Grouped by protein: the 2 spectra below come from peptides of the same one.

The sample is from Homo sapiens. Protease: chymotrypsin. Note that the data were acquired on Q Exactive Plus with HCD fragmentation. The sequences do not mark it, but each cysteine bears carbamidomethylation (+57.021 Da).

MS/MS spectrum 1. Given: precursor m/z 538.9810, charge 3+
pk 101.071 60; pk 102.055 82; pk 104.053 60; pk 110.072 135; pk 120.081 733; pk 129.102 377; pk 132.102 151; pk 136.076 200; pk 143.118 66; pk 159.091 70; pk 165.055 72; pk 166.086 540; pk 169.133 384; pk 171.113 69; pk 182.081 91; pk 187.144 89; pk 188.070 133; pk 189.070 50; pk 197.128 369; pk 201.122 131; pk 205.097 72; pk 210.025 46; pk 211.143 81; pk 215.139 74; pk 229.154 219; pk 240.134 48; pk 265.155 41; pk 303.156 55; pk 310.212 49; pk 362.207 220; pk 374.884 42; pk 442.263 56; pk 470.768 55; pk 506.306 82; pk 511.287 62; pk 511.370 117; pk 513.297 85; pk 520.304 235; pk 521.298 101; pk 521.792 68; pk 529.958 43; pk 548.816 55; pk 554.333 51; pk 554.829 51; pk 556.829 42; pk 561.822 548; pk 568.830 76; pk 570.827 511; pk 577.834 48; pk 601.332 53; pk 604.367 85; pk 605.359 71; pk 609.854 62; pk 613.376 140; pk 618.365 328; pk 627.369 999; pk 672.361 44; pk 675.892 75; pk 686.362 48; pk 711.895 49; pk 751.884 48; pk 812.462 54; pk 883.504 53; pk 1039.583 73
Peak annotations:
y1 +F: 166.086
y2 +V: 265.155
y3 +P: 362.207
b7: 812.462
b8 +A: 883.504
b8++: 442.263
b9++ +G: 470.768
b10 +V: 1039.583
b10++: 520.304
b11++ +T: 570.827
b12++ +L: 627.369
b13++ +P: 675.892
b11-H2O++: 561.822
b12-H2O++: 618.365
internal-VA-CO: 143.118
internal-PV-CO: 169.133
internal-VA: 171.113
internal-TL-CO: 187.144
internal-PV: 197.128
internal-VT: 201.122
internal-LP: 211.143
internal-TL: 215.139
internal-LPV: 310.212
immonium F: 120.081
Peptide: RAKKDNVAGVTLPVF (99%)

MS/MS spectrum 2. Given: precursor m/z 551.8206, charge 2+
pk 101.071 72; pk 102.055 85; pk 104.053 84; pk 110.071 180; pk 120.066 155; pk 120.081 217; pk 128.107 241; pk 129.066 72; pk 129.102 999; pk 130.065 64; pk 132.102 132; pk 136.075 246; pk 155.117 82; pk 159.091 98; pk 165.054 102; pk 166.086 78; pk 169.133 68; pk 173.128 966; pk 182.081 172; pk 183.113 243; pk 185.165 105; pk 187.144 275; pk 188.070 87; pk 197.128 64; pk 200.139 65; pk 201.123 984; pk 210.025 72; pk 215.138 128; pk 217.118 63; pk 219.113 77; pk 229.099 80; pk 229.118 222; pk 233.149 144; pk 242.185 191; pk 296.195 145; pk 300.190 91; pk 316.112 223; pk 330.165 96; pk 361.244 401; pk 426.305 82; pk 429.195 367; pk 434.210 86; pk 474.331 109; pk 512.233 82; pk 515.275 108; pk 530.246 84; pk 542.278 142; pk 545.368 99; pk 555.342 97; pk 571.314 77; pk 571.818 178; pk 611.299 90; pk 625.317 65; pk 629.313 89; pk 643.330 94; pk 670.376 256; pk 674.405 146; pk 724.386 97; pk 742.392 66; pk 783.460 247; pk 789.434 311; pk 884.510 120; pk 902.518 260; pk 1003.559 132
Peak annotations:
y1 +T: 120.066
y2 +I: 233.149
y3 +K: 361.244
y4 +I: 474.331
y5 +A: 545.368
y6 +E: 674.405
y7 +D: 789.434
y8 +L: 902.518
y9 +T: 1003.559
b2 +VT: 201.123
b6: 629.313
b7 +I: 742.392
y1-H2O: 102.055
y2-H2O: 215.138
y8-H2O: 884.510
b2-H2O: 183.113
b3-H2O: 296.195
b6-H2O: 611.299
b7-H2O: 724.386
a2: 173.128
internal-LD: 229.118
internal-IK: 242.185
internal-DEA: 316.112
internal-TLD: 330.165
internal-AIKI: 426.305
internal-LDEA: 429.195
Peptide: VTLDEAIKIT (99%)

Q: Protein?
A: V-type proton ATPase subunit D (ATP6V1D, Q9Y5K8).

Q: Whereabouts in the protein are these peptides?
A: RAKKDNVAGVTLPVF (95-109), VTLDEAIKIT (156-165).

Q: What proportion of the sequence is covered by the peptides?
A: 25 of 247 residues; coverage 10%.